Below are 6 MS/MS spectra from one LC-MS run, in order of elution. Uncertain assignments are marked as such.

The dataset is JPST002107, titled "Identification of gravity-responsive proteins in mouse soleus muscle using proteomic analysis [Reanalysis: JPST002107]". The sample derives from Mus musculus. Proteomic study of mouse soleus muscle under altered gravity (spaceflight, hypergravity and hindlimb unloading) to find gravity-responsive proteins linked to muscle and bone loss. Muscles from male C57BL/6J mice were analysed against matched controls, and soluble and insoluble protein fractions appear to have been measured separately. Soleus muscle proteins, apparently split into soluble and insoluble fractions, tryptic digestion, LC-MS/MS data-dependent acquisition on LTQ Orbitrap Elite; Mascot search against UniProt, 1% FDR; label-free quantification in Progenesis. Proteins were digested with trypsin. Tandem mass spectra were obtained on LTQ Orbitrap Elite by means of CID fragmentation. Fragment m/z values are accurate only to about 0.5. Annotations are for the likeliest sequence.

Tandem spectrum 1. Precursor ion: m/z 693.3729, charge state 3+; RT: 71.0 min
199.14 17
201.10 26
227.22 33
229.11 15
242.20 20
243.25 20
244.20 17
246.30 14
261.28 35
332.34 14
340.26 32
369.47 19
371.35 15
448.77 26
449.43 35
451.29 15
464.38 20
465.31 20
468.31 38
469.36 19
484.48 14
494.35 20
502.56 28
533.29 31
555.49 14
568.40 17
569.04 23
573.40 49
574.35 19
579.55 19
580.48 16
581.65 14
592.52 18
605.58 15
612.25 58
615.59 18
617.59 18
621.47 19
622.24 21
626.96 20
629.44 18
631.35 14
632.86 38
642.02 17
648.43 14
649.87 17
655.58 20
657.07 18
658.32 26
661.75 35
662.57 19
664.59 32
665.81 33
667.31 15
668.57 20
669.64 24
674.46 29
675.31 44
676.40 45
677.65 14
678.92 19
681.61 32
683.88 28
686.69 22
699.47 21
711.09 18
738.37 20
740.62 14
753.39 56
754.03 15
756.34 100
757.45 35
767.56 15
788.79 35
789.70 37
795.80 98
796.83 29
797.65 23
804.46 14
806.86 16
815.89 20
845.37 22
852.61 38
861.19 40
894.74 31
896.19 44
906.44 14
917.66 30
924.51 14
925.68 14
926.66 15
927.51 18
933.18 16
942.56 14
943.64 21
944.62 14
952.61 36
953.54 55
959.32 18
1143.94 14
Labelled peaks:
261.28 y3 +GGK
573.40 y6 +ALK
943.64 y9 +EQL
953.54 y17(2+)
468.31 b7(2+)
568.40 b9(2+) +EA
632.86 b10(2+) +E
753.39 b12(2+) +QL
788.79 b13(2+) +A
845.37 b14(2+) +L
686.69 y13(2+) or y7
574.35 y6 13C
944.62 y9 13C
Sequence: (+57.02)-DLQHRLDEAEQLALKGGK
Match confidence: unlikely
Alternatives: DLQHRLD(+57.02)EAEQLALKGGK (unlikely); DLQHRLD(+57.02)EAEQIALKGGK (unlikely); DLQH(+57.02)RLDEAEQLALKGGK (unlikely)
Neutral mass: 2077.097 Da

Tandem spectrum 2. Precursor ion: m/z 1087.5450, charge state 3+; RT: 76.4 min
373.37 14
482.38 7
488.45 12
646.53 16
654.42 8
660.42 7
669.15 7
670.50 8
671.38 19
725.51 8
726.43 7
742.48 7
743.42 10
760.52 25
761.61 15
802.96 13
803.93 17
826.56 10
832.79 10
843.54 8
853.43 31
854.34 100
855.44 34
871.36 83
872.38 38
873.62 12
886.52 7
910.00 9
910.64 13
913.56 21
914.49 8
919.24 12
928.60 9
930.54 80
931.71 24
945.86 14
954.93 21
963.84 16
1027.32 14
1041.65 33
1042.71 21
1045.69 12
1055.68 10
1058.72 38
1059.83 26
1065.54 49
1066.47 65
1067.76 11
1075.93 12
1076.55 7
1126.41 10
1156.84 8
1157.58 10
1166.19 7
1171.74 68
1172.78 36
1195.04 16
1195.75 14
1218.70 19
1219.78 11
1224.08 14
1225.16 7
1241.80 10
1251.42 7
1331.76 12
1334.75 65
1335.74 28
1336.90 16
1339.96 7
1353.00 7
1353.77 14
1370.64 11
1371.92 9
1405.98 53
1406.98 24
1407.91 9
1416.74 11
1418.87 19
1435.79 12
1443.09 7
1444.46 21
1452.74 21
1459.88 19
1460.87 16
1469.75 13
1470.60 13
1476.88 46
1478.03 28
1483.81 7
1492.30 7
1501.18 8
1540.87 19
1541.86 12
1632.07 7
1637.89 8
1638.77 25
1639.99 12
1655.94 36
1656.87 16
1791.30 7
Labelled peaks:
373.37 y3 +LLK
488.45 y4 +D
646.53 y6 +SA
760.52 y7 +N
930.54 y9 +GL
1058.72 y10 +Q
1171.74 y11 +L
1334.75 y12 +Y
1405.98 y13 +A
1476.88 y14 +A
802.96 y15(2+) +K
945.86 y18(2+) +VAD
1195.04 y23(2+)
671.38 b5
871.36 b7 +AE
1370.64 b12
1469.75 b13 +V
1540.87 b14 +A
1444.46 b27(2+)
1501.18 b28(2+) +L
743.42 y7-17
913.56 y9-17
1041.65 y10-17
1459.88 y14-17
853.43 b7-18
1065.54 b9-18
1066.47 b9-17
1452.74 b13-17
1638.77 b15-17
1156.84 b21-18(2+)
1241.80 b23-18(2+) or b11
761.61 y7 13C
872.38 b7 13C
914.49 y9-17 13C
931.71 y9 13C
1042.71 y10-17 13C
1059.83 y10 13C
1172.78 y11 13C
1335.74 y12 13C
1406.98 y13 13C
1460.87 y14-17 13C
1470.60 b13 13C
1478.03 y14 13C
1541.86 b14 13C
Sequence: QREEQAEPDGTEVADKAAYLQGLNSADLLK selected as M+1
Match confidence: possible
Alternatives: QREEQ(+0.98)AEPDGTEVADKAAYLQGLNSADLLK (unlikely); QR(+0.98)EEQAEPDGTEVADKAAYLQGLNSADLLK (unlikely); Q(+0.98)REEQAEPDGTEVADKAAYLQGLNSADLLK (unlikely)
Neutral mass: 3259.613 Da (M+1 peak)

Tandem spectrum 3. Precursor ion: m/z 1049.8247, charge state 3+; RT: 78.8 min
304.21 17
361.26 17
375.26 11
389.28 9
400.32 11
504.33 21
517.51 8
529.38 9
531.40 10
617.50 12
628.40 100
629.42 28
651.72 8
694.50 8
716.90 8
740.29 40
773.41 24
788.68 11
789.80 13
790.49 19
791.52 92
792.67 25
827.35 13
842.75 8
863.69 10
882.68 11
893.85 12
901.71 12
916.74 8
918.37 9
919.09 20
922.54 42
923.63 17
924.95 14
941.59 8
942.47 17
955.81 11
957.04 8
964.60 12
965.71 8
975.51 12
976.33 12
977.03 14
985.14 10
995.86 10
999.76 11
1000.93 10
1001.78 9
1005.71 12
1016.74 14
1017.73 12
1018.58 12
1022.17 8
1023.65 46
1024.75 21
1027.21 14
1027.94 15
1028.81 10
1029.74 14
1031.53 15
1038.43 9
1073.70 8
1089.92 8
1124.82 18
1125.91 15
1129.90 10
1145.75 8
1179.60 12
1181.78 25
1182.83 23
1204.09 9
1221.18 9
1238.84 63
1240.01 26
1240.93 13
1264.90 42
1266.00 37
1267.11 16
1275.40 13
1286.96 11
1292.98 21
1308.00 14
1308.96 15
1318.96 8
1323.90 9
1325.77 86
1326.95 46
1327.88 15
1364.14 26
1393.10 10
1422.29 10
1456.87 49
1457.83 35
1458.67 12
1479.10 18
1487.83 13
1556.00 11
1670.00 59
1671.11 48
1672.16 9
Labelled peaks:
531.40 y5
628.40 y6 +P
791.52 y7 +Y
922.54 y8 +M
1023.65 y9 +T
1124.82 y10 +T
1181.78 y11 +G
1238.84 y12 +G
1325.77 y13 +S
1456.87 y14 +M
1556.00 y15 +V
1670.00 y16 +N
389.28 b3 +C(+57.02)DI
504.33 b4 +D
617.50 b5 +I
740.29 b12(2+)
955.81 b16(2+)
1005.71 y9-18
361.26 y3 or a3
629.42 y6 13C
792.67 y7 13C
923.63 y8 13C
1024.75 y9 13C
1125.91 y10 13C
1182.83 y11 13C
1240.01 y12 13C
1326.95 y13 13C
1457.83 y14 13C
1671.11 y16 13C
Sequence: C(+57.02)DIDIR(+0.98)KDLYANNVMSGGTTMYPGIADR
Match confidence: likely
Alternatives: C(+57.02)DIDIRKDLYAN(+0.98)NVMSGGTTMYPGIADR (unlikely)
Same sequence; the site is what is uncertain.
Protein: Actin, alpha skeletal muscle (Acta1, P68134)
Neutral mass: 3146.452 Da

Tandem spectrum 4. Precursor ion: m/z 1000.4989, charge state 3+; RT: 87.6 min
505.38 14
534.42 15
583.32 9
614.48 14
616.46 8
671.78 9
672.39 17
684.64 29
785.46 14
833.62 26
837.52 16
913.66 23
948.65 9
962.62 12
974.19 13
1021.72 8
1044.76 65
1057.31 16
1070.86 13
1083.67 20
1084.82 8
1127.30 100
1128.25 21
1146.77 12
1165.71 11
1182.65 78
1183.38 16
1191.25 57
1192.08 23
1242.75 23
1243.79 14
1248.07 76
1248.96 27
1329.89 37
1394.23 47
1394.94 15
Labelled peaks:
614.48 y5
1070.86 y10
1242.75 y12 +GD
672.39 y13(2+) +T
1127.30 y21(2+)
1191.25 y22(2+) +Q
1248.07 y23(2+) +L
1329.89 y24(2+) +Y
1394.23 y25(2+) +E
505.38 b4
833.62 b7 +LQS
1182.65 y22-18(2+)
1243.79 y12 13C
Sequence: IVEYLQSYDEITAMTGDGVNDAPALK(+58.01)K
Match confidence: unlikely
Neutral mass: 2998.475 Da

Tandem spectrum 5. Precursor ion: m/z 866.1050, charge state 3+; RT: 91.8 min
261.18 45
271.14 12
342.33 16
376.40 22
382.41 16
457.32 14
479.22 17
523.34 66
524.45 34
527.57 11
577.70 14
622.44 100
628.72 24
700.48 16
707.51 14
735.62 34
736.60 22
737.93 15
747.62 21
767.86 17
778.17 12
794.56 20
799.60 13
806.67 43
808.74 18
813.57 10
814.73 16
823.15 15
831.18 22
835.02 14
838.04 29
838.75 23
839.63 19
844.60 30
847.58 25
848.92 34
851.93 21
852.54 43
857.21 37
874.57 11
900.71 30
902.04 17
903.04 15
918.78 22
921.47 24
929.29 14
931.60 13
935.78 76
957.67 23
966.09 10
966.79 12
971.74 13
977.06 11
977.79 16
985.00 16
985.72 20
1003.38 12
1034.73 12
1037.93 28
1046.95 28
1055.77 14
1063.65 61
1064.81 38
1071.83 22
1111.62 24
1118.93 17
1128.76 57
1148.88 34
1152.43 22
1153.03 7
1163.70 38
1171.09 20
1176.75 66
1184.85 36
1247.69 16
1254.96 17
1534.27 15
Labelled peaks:
261.18 y2 +NK
376.40 y3 +D
523.34 y4 +F
622.44 y5 +V
735.62 y6 +L
806.67 y7 +A
935.78 y8 +E
1063.65 y9 +Q
1176.75 y10 +I
778.17 y13(2+) +HQL
985.00 y17(2+)
1184.85 y20(2+) +IDK(+43.01)
342.33 b3 +NNI
457.32 b4 +D
767.86 b13(2+)
931.60 b16(2+) +QEA
1037.93 b18(2+) +LV
852.54 b7-18
1064.81 y9 13C
Sequence: NNIDK(+43.01)LEGDHQLIQEALVFDNK
Match confidence: probable
Modified residues: carbamylation on K5
Intensity explained: 39%
Protein: Alpha-actinin-2 (Actn2, Q9JI91)
Neutral mass: 2595.293 Da

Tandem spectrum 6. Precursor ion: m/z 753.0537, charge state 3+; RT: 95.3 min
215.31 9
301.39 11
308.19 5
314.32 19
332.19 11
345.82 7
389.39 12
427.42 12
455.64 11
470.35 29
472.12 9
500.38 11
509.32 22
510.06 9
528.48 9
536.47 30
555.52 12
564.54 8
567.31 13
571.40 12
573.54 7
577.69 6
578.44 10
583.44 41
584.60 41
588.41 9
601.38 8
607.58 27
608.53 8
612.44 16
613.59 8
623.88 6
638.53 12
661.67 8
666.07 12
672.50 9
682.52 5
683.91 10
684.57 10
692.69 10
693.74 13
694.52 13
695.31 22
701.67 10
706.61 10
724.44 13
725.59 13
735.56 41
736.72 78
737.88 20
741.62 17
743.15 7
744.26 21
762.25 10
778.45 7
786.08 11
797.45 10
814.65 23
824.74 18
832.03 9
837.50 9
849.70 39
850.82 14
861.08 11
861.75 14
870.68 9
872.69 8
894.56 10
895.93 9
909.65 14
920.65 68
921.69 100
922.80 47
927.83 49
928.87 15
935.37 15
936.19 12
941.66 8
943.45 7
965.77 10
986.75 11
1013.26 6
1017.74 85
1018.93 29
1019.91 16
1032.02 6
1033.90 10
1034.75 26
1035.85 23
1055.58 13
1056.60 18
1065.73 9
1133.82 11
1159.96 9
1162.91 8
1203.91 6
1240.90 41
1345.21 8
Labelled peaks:
389.39 y4
536.47 y5 +F
607.58 y6 +A
736.72 y7 +E
849.70 y8 +L
920.65 y9 +A
1017.74 y10 +P
666.07 y13(2+) +QAN
573.54 b5
701.67 b6 +Q
814.65 b7 +I
927.83 b8 +I
1240.90 b11 +QAN
861.75 b16(2+)
935.37 b17(2+) +F
909.65 b8-18
301.39 a3
608.53 y6 13C
737.88 y7 13C
850.82 y8 13C
928.87 b8 13C
1018.93 y10 13C
Sequence: (+57.02)-GTLEDQIIQANPALEAFGNAK
Match confidence: possible
Alternatives: GTLED(+57.02)QIIQANPALEAFGNAK (unlikely); GTLE(+57.02)DQIIQANPALEAFGNAK (unlikely)
Same sequence; the site is what is uncertain.
Neutral mass: 2256.139 Da